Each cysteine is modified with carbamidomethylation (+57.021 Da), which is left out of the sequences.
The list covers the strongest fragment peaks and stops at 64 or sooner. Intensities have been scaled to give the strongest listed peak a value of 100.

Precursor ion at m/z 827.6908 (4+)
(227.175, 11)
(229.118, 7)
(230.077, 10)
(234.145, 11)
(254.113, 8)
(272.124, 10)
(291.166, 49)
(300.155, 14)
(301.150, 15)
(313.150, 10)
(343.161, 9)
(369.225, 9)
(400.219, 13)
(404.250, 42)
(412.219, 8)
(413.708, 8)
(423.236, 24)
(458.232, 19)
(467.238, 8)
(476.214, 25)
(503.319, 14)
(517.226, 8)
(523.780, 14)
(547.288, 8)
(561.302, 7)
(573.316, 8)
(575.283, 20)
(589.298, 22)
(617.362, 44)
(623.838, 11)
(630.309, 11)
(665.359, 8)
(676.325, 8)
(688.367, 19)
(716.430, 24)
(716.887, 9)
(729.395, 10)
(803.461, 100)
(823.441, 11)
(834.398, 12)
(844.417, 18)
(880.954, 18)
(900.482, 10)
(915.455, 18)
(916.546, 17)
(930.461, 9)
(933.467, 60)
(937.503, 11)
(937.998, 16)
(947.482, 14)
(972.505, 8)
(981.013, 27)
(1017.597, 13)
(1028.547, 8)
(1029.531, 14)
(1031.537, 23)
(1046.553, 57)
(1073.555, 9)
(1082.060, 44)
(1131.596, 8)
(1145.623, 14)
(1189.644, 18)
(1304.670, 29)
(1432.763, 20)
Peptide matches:
1. VPTNYISSALVTTSLDNVKDGDTISVNVLGSK: 99%
Modifications: none
Chemical formula: C143H239N37O52
Precursor mass error: +4.4 ppm
Matched intensity: 80%
Backbone bonds with an ion: 23 of 31
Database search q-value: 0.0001
Stretches of unproven order: V1-N4, S7-A9, N17-V18, G21-D22, S31-K32
Interpreted peaks: 229.118: internal LD, 230.077: internal DN, 234.145: y2+, 291.166: y3+, 301.150: internal KDG, 313.150: internal PTN, 343.161: internal LDN, 400.219: internal VKDG, 404.250: y4+, 412.219: b4+, 476.214: internal PTNY, 503.319: y5+, 547.288: a5+, 575.283: b5+, 589.298: internal PTNYI, 617.362: y6+, 676.325: internal PTNYIS, 688.367: b6+, 716.430: y7+, 716.887: y14++, 803.461: y8+, 823.441: y16++, 844.417: b8-H2O+, 880.954: y17++, 915.455: b9-H2O+, 916.546: y9+, 933.467: b9+, 937.503: y18++, 937.998: y18++ M+1, 972.505: y19-NH3++, 981.013: y19++, 1017.597: y10+, 1028.547: b10-H2O+, 1029.531: b10-NH3+, 1031.537: y20++, 1046.553: b10+, 1073.555: y21-NH3++, 1082.060: y21++, 1131.596: y22++, 1145.623: b11+, 1189.644: y12+, 1304.670: y13+, 1432.763: y14+

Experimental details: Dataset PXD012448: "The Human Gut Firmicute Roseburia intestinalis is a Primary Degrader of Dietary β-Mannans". The sample was prepared from Roseburia intestinalis L1-82. Recorded for this sample: strain: L1-82; genome: PRJNA30005; medium: YCFA with 0.5% glucose; time: mid-exponential phase. Digested with trypsin. Acquisition: HCD on Q Exactive.